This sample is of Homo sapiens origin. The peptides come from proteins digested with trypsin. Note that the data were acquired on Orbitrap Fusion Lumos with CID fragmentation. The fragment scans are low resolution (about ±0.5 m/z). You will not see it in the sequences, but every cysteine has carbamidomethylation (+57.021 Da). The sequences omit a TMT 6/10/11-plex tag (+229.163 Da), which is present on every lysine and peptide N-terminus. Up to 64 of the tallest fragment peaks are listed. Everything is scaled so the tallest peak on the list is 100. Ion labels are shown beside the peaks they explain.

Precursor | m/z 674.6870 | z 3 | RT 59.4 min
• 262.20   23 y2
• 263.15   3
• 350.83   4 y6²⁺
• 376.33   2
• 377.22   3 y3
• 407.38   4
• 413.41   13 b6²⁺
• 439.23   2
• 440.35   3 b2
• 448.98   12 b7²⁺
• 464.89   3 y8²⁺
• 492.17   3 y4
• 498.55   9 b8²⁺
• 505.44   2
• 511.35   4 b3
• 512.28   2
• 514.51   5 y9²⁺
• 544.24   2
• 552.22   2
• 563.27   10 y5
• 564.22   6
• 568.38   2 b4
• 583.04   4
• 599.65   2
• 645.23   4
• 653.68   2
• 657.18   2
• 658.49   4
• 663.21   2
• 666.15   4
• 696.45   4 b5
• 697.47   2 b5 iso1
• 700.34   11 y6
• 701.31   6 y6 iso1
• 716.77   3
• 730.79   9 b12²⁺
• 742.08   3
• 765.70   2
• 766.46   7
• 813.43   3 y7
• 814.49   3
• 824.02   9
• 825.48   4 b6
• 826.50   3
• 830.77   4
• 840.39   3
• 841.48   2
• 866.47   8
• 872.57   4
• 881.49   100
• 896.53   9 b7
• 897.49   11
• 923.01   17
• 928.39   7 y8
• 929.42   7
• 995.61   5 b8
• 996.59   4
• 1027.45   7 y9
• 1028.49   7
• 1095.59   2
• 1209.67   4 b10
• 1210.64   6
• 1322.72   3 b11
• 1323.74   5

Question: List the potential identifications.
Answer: PLAGQEAVVDLHADDSR
Confidence in the match: high, 99%

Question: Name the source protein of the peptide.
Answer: Apoptotic chromatin condensation inducer in the nucleus (ACIN1, Q9UKV3), residues 880 to 896.

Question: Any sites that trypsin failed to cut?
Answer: None.